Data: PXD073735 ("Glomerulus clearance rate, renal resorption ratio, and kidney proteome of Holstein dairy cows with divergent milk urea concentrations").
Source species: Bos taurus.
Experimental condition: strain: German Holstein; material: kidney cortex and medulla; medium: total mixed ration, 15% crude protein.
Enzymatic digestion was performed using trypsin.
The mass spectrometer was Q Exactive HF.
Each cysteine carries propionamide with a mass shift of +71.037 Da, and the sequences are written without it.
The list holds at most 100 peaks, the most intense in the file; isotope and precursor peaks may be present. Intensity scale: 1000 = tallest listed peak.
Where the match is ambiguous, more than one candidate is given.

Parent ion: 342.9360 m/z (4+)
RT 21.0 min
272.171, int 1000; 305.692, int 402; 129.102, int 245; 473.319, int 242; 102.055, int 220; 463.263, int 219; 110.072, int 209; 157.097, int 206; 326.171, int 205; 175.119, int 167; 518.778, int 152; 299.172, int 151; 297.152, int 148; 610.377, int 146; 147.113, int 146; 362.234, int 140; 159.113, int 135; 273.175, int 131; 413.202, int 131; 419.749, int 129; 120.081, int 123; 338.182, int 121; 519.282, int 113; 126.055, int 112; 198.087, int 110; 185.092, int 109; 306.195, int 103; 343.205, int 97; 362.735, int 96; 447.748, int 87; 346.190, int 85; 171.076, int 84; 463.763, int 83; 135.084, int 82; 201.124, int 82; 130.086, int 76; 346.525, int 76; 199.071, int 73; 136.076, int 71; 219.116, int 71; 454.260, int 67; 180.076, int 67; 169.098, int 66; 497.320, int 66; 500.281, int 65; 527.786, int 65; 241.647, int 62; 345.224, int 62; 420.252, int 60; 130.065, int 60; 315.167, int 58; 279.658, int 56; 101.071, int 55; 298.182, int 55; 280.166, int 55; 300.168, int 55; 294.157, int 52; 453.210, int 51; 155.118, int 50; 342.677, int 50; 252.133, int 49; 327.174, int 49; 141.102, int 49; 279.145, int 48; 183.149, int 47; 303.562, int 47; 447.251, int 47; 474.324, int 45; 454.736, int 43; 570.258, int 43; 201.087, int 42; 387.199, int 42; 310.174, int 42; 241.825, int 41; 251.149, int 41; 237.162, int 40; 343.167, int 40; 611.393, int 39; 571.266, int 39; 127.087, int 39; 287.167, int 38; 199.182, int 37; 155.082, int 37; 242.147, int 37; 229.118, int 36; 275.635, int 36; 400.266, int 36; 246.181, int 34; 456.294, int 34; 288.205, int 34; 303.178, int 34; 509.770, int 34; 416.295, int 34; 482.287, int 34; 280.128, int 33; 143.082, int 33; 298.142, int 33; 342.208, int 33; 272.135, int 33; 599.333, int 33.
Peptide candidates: {"QSVESDIHGLRK": "99%"}
Mods: none; Theoretical neutral mass: 1367.7157 Da; Precursor error: -0.6 ppm; Matched intensity: 41%; Cleavages seen: 8 of 11; From protein: KRT18 protein (KRT18, A6H7D3); Position in protein: 188-199; Taxon: Bos taurus; Precursor neutral mass: 1367.715 Da; Order taken from the database: Q1-V3, L10-R11
Assignments: a(1) at 101.071 | imm E at 102.055 | imm H at 110.072 | y(1)-H2O at 129.102 | y(1)-NH3 at 130.086 | y(1) at 147.113 | b(2)-H2O at 198.087 | b(2)-NH3 at 199.071 | y(4)^2 at 237.162 | y(6)^3 at 241.825 | y(7)^3 at 280.166 | a(3) at 287.167 | b(3)-H2O at 297.152 | b(3)-NH3 at 298.142 | y(5)^2 at 305.692 | y(5)^2 isotope at 306.195 | b(3) at 315.167 | y(6)^2 at 362.234 | y(6)^2 isotope at 362.735 | y(3) at 416.295 | y(7)^2 at 419.749 | y(7)^2 isotope at 420.252 | internal SDIH at 453.210 | y(8)-H2O^2 at 454.260 | y(4)-NH3 at 456.294 | y(8)^2 at 463.263 | y(8)^2 isotope at 463.763 | y(4) at 473.319 | y(4) isotope at 474.324 | y(9)-H2O^2 at 518.778 | y(9)-H2O^2 isotope at 519.282 | y(9)^2 at 527.786 | y(5) at 610.377